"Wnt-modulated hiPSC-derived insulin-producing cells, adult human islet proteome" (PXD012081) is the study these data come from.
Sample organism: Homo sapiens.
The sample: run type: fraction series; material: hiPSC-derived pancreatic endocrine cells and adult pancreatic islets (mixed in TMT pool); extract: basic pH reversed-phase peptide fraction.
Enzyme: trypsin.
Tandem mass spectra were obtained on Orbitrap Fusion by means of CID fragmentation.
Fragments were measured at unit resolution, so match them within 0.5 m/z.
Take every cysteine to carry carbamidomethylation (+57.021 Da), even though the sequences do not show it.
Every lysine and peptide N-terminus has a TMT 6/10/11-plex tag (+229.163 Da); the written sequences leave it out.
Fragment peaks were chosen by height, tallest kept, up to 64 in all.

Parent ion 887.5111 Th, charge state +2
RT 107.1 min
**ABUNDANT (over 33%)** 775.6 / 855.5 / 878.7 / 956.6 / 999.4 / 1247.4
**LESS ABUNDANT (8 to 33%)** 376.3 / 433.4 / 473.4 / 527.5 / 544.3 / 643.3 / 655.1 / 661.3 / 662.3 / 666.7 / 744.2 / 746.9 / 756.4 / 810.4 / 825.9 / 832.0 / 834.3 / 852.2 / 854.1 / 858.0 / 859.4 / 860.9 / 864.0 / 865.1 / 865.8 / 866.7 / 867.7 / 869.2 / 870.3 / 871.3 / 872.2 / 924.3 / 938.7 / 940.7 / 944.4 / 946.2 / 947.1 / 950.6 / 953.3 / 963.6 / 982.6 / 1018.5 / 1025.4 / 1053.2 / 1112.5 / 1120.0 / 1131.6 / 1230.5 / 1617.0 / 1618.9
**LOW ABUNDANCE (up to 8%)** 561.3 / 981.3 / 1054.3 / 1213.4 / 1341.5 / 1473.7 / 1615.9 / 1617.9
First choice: ANEVLENLTQGK
Assignment confidence: very high
Molecular formula: C71[13C]8H134N18[15N]2O25
Error: +2.2 ppm
Intensity explained: 28%
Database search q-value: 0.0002
Neutral mass: 1773.008 Da
Identified fragments: y1 (376.3), b3 (544.3), y3 (561.3), b4 (643.3), y4 (662.3), b5 (756.4), y5 (775.6), precursor-18(2+) (878.7), b7-18 (981.3), b7 (999.4), y7 (1018.5), b8 (1112.5), y8 (1131.6), y11 (1473.7)